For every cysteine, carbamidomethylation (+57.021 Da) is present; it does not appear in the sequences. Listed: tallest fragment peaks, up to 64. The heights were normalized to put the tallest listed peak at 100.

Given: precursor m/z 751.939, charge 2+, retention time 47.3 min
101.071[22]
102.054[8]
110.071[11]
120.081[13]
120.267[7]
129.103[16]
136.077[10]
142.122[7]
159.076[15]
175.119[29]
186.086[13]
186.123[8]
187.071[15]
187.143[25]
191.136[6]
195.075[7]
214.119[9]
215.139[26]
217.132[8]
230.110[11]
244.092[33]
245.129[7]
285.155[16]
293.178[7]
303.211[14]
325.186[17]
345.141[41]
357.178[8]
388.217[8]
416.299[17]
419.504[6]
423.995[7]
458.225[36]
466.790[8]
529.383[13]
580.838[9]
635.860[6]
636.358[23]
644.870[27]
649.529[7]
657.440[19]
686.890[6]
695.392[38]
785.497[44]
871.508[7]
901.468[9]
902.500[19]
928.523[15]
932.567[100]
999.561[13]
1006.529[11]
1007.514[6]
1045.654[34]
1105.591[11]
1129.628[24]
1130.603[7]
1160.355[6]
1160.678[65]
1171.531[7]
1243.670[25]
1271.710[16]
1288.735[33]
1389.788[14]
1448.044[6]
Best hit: ITQDIFQQLLKR 0.99
Calculated monoisotopic mass: 1501.8617 Da
Intensity explained: 66%
From protein: Methionine--tRNA ligase, cytoplasmic (MARS1, P56192)
Location: 365-376
Species: Homo sapiens
Order not fixed by the main ion series: none
Peaks accounted for: imm(Q) (101.071), imm(F) (120.081), y1 (175.119), a2 (187.143), b2 (215.139), QD internal (244.092), y2 (303.211), b3-H2O (325.186), TQD internal (345.141), QDI internal (357.178), y3 (416.299), b4 (458.225), y7++ (466.790), y4 (529.383), y9++ (580.838), y10-H2O++ (635.860), y10-NH3++ (636.358), y10++ (644.870), y5 (657.440), y11-NH3++ (686.890), y11++ (695.392), y6 (785.497), y7 (932.567), y8 (1045.654), y9 (1160.678), y10-NH3 (1271.710), y10 (1288.735), y11 (1389.788)

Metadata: Sample source (organism): Homo sapiens. Proteins were proteolysed with trypsin. The technique used to fragment the peptides was HCD.